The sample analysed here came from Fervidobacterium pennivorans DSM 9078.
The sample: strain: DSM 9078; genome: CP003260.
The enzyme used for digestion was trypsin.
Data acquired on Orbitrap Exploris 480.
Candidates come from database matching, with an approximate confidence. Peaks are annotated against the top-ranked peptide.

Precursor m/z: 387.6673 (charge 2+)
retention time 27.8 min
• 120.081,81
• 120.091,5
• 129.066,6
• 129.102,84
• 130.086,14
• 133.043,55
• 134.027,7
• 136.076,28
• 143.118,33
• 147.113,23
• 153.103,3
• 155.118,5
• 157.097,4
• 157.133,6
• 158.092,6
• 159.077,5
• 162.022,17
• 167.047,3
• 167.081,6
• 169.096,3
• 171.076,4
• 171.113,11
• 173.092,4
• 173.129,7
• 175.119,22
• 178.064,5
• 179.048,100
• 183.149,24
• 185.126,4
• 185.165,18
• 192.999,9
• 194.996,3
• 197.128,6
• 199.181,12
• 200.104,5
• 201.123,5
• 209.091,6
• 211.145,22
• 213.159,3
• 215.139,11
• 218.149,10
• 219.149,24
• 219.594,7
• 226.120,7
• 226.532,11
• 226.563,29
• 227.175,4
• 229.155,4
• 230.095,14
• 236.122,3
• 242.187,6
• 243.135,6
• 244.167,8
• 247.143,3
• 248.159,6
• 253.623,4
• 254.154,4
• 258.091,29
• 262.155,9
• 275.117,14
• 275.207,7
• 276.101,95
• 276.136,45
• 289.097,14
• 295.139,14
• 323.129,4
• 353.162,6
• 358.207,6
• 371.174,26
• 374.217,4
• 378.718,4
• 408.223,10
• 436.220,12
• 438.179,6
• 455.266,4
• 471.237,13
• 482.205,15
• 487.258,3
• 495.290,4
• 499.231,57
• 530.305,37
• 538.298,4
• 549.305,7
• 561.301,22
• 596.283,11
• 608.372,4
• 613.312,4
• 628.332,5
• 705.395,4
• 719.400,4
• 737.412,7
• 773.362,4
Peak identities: 276.101 -> y2 +C[Carbamidomethyl]P; 157.097 -> b2 +GV; 254.154 -> b3 +P; 499.231 -> b5 +NM; 258.091 -> y2-H2O; 482.205 -> b5-NH3; 129.102 -> a2; 471.237 -> a5; 133.043 -> immonium C(cam)
Putative peptide: GVPNMC[Carbamidomethyl]P
Confidence in the match: 0.40